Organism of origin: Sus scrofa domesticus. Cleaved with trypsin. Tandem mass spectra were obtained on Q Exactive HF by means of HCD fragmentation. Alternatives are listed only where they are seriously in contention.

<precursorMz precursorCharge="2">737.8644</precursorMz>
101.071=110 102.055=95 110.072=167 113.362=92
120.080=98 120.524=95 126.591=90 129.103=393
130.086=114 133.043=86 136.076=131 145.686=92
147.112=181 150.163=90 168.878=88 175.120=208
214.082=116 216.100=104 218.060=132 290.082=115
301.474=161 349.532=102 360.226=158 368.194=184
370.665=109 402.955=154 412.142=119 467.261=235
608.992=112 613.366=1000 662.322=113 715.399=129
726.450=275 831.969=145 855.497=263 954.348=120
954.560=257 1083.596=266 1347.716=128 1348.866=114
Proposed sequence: SSGC[Carbamidomethyl]EVELPGVNVK
Estimated confidence: confident
Could also be: n/a
PTMs: carbamidomethylation on C4; Formula: C61H103N17O23S; Theoretical neutral mass: 1473.7133 Da; Precursor error: +0.6 ppm; Explained intensity: 54%; Bond coverage: 7 of 13; Residues the ladder does not order: S1-C4, P9-V11, N12-V13
Labelled peaks: immonium E 102.055, y1-H2O 129.103, y1-NH3 130.086, immonium C(cam) 133.043, y1 147.112, b3-H2O 214.082, y3 360.226, int(PGVN) 368.194, int(PGVNV) 467.261, y6 613.366, y7 726.450, y8 855.497, y9 954.560, y10 1083.596